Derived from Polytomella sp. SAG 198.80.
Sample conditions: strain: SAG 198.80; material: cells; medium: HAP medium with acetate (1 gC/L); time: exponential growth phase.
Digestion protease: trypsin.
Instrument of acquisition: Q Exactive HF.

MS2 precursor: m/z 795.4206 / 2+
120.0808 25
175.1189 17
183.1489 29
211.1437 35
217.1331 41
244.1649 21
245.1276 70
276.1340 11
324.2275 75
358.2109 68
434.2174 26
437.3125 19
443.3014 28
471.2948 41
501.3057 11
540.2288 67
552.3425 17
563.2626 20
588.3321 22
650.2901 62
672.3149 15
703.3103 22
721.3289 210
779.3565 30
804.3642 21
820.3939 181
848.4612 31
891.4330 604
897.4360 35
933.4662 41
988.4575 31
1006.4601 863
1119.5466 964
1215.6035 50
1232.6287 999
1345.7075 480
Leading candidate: FPILLDAVASEMQR [99%]
Calculated monoisotopic mass: 1588.8283 Da
Precursor mass error: -1.0 ppm
Matched intensity: 94%
Bonds covered: 11 of 13
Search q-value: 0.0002
Neutral mass: 1588.827 Da
Stretches of unproven order: F1-P2, M12-Q13
Peak labels: 120.0808 Imm-F, 175.1189 y1, 183.1489 int(PI-CO), 211.1437 int(PI), 217.1331 a2, 245.1276 b2, 324.2275 int(PIL), 358.2109 b3, 434.2174 y3, 437.3125 int(PILL), 443.3014 a4, 471.2948 b4, 563.2626 y4, 650.2901 y5, 703.3103 y6-H2O, 721.3289 y6, 820.3939 y7, 891.4330 y8, 988.4575 y9-H2O, 1006.4601 y9, 1119.5466 y10, 1215.6035 y11-NH3, 1232.6287 y11, 1345.7075 y12